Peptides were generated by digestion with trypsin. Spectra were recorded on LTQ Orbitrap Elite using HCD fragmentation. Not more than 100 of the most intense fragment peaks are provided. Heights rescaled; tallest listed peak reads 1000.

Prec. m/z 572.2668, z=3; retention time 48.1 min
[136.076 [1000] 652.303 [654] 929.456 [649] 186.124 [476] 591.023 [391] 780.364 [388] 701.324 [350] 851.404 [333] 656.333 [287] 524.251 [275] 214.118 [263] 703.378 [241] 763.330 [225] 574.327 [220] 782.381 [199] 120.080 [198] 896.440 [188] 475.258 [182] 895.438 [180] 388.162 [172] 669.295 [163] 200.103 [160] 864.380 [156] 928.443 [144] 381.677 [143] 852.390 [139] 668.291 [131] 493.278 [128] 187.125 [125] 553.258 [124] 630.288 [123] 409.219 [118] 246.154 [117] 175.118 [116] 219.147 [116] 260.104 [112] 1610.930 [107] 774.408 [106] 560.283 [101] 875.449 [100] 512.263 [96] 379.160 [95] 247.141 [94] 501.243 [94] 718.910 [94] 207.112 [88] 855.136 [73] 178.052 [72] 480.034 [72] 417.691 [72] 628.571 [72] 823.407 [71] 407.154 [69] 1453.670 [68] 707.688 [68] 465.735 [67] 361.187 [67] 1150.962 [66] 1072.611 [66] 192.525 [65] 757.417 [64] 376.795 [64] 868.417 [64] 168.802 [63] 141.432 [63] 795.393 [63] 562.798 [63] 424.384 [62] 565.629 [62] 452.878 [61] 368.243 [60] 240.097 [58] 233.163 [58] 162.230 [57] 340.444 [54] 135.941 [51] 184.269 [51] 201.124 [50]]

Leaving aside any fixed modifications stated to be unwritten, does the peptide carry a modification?
Negative.

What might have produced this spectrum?
MQQIEAYAQQDYAR
Posterior probability: 0.99

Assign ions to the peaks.
136.076 -> imm Y, 175.118 -> y1, 246.154 -> y2, 260.104 -> b2, 381.677 -> y6-H2O^2, 388.162 -> b3, 407.154 -> internal QDY, 409.219 -> y3, 417.691 -> y7-NH3^2, 501.243 -> b4, 524.251 -> y4, 630.288 -> b5, 652.303 -> y5, 701.324 -> b6, 763.330 -> y6-NH3, 780.364 -> y6, 851.404 -> y7, 864.380 -> b7

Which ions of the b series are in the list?
b2, b3, b4, b5, b6 and b7.

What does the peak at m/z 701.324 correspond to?
You are looking at b6 at m/z 701.324, which corresponds to the first 6 residues (MQQIEA), charge 1+.

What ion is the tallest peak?
At m/z 136.076 the ion is imm Y, which denotes the immonium ion of tyrosine.